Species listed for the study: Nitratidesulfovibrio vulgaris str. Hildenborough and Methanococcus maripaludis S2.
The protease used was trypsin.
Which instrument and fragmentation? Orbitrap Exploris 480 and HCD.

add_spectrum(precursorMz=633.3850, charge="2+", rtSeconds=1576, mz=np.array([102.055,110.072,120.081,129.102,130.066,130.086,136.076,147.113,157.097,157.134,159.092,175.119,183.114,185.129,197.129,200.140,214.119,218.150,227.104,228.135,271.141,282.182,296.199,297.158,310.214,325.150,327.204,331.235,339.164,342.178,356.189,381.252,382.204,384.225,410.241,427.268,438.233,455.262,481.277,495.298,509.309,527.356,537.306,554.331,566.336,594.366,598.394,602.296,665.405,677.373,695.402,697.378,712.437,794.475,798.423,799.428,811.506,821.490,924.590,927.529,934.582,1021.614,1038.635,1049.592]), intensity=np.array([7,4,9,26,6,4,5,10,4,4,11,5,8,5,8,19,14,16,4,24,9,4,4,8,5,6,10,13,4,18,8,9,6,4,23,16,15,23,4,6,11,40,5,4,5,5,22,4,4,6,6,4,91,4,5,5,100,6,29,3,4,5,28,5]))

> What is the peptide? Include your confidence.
{"AGVNLVNAPVIAK": 0.99}

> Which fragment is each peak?
* 811.506 = y8
* 712.437 = y7
* 527.356 = y5
* 924.590 = y9
* 1038.635 = y10
* 129.102 = y1-H2O
* 228.135 = b3
* 455.262 = b5
* 598.394 = y6
* 200.140 = a3
* 342.178 = b4
* 218.150 = y2
* 427.268 = a5
* 438.233 = b5-NH3
* 214.119 = internal VN
* 331.235 = y3
* 327.204 = internal VNL
* 147.113 = y1
* 381.252 = internal APVI
* 271.141 = internal GVN
* 197.129 = internal PV
* 325.150 = b4-NH3
* 185.129 = internal IA
* 310.214 = internal PVI
* 537.306 = b6-NH3
* 1021.614 = y10-NH3
* 384.225 = internal GVNL
* 157.134 = internal IA-CO
* 794.475 = y8-NH3
* 157.097 = internal GV
* 130.086 = y1-NH3
* 554.331 = b6

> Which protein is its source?
D-3-phosphoglycerate dehydrogenase (serA, Q6LWW6, Methanococcus maripaludis), residues 379 to 391.